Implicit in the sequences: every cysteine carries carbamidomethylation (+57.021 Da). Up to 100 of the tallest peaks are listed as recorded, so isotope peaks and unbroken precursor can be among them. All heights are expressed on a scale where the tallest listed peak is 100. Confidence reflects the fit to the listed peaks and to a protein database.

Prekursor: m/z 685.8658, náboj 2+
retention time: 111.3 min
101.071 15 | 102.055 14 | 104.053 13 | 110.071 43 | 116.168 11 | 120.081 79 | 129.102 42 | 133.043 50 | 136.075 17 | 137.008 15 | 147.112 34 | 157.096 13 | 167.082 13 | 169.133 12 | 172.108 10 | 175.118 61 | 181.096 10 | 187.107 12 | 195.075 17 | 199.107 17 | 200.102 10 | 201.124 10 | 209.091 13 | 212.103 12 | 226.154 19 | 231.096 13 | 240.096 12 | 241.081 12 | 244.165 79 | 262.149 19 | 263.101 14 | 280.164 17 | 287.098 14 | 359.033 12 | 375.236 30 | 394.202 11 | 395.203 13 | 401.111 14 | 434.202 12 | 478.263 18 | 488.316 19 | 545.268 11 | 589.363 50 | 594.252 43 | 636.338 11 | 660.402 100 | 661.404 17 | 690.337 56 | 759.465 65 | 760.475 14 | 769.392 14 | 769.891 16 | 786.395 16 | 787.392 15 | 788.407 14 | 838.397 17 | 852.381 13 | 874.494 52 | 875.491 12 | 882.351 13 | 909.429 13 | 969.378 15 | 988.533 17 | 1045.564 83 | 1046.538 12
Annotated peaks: [(175.118, "y(1)"), (262.149, "y(2)"), (375.236, "y(3)"), (488.316, "y(4)"), (589.363, "y(5)"), (660.402, "y(6)"), (759.465, "y(7)"), (874.494, "y(8)"), (988.533, "y(9)"), (1045.564, "y(10)"), (209.091, "b(2)-H2O"), (594.252, "b(6)-H2O"), (102.055, "a(1)"), (199.107, "a(2)"), (287.098, "GND internal"), (661.404, "y(6) 13C"), (760.475, "y(7) 13C"), (875.491, "y(8) 13C")]
Proposed sequence: EPVGNDVATILSR
Probability: 0.99
PTMs: none | Molecular formula: C58H99N17O21 | Calculated monoisotopic mass: 1369.7201 Da | Cleavages seen: 10 of 12 | Measured neutral mass: 1369.717 Da

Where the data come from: Species listed for the study: Macaca mulatta and Rattus norvegicus. Experimental condition: material: dorsolateral prefrontal cortex; time: 19.5 years of age; age group: aged, low tau phosphorylation; extract: heat-stable fraction, total lysate (unenriched). Proteolysis was carried out with trypsin. MS/MS acquired on Q Exactive.